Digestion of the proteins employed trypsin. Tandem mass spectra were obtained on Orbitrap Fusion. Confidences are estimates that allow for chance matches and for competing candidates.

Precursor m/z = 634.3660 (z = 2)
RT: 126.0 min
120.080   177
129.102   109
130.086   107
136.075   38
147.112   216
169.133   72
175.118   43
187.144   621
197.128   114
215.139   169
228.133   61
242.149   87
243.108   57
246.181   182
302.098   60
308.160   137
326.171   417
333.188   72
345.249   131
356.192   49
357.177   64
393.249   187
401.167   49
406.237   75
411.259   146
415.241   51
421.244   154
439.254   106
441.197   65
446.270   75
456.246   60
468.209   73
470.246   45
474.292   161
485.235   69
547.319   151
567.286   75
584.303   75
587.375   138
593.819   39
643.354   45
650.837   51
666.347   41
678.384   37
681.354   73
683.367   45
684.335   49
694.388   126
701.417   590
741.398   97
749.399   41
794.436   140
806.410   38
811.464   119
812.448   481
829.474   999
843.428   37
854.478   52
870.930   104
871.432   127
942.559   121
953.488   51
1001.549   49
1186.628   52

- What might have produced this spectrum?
  [Gln->pyro-Glu]-QITIQNLEVVK (99%)

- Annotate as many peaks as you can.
  147.112  y1
246.181  y2
345.249  y3
474.292  y4
587.375  y5
701.417  y6
829.474  y7
415.241  y7^2+
942.559  y8
326.171  b3
439.254  b4
681.354  b6
794.436  b7
129.102  y1-H2O
130.086  y1-NH3
811.464  y7-H2O
812.448  y7-NH3
406.237  y7-H2O^2+
308.160  b3-H2O
421.244  b4-H2O
197.128  a2
411.259  a4
228.133  internal-NL
242.149  internal-IQ
243.108  internal-QN
356.192  internal-IQN
357.177  internal-NLE
456.246  internal-NLEV
485.235  internal-QNLE
Likely co-fragmented peptide: TLDGEVVGQFLSIAHASR (3+, m/z 634.00): y1 175.118, b2 215.139, y3 333.188, y4 470.246, y7 741.398, y8 854.478, y9 1001.549, y11 1186.628